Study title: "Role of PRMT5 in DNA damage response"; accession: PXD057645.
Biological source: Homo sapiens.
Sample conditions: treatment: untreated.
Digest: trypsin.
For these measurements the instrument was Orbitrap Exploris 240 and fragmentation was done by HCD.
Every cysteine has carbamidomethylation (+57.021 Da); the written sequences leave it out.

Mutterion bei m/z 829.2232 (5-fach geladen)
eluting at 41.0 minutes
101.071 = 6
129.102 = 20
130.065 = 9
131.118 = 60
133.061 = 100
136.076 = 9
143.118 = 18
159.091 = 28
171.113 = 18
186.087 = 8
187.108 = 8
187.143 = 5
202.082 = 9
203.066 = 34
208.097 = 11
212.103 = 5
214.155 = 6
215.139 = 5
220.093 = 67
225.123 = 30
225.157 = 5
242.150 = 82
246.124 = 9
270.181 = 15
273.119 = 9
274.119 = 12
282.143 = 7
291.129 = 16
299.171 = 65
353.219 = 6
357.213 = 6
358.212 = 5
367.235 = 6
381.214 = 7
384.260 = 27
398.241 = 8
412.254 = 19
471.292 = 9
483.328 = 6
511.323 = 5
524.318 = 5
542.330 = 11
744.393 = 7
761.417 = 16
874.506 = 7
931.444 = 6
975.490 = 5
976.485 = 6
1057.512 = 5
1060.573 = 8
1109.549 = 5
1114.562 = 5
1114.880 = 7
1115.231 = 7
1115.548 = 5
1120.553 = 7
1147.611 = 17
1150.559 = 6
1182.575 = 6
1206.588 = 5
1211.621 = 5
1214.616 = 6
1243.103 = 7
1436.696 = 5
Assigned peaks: y1 = 133.061, y2 = 220.093, y3 = 291.129, y7 = 761.417, y7++ = 381.214, y8 = 874.506, y9 = 1060.573, y10 = 1147.611, y21++ = 1214.616, b2 = 242.150, b3 = 299.171, b4 = 412.254, b5 = 511.323, y2-H2O = 202.082, y2-NH3 = 203.066, y3-H2O = 273.119, y7-NH3 = 744.393, b2-NH3 = 225.123, b3-NH3 = 282.143, a2 = 214.155, a4 = 384.260, a5 = 483.328, int. GI-CO = 143.118, int. GI = 171.113, int. QG = 186.087, int. VS = 187.108, int. TI-CO = 187.143, int. TI = 215.139, int. SW-CO = 246.124, int. GIV = 270.181, int. SW = 274.119, int. GIVS = 357.213, int. QGIV = 398.241, int. IKQT = 471.292, Q immonium = 101.071, Y immonium = 136.076, W immonium = 159.091
Possible sequences:
- LQGIVSWGSGCAQKNKPGVYTKVCNYVSWIKQTIASN: good, 90%
Elemental formula: C184H289N51O54S2
Calculated mass: 4141.0877 Da
Bonds covered: 12 of 36
Protein: Serine protease 1 (PRSS1, P00760)
Protein positions: 210-246
Organism: Bos taurus
Observed mass: 4141.080 Da
Residues whose order the peaks leave open: L1-Q2, S6-K16, P17-V27, K31-I34